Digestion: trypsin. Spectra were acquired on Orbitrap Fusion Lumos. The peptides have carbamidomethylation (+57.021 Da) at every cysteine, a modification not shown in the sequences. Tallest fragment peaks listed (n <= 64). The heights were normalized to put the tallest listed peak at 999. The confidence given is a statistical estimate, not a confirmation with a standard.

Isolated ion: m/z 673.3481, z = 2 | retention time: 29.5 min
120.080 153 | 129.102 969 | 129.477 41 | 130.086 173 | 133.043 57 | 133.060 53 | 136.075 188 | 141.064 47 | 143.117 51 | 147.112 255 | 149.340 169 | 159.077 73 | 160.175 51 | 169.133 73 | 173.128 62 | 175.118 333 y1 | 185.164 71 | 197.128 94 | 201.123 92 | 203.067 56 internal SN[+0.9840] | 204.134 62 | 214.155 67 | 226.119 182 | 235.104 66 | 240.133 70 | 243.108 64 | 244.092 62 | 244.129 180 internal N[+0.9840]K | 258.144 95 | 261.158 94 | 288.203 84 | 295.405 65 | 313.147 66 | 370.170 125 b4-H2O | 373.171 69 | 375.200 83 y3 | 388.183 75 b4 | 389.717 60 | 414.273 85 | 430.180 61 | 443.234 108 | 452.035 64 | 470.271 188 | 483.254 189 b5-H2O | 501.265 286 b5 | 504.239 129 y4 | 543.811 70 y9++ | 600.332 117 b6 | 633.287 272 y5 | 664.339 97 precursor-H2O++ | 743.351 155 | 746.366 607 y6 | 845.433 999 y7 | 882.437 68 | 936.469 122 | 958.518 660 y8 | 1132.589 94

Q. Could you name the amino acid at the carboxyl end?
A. Arginine (R)

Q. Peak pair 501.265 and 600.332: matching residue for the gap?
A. The peaks are 99.067 apart, matching valine (V) with residue mass 99.068.

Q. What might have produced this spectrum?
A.
1. GSN[+0.9840]KLVLEEAER: 0.90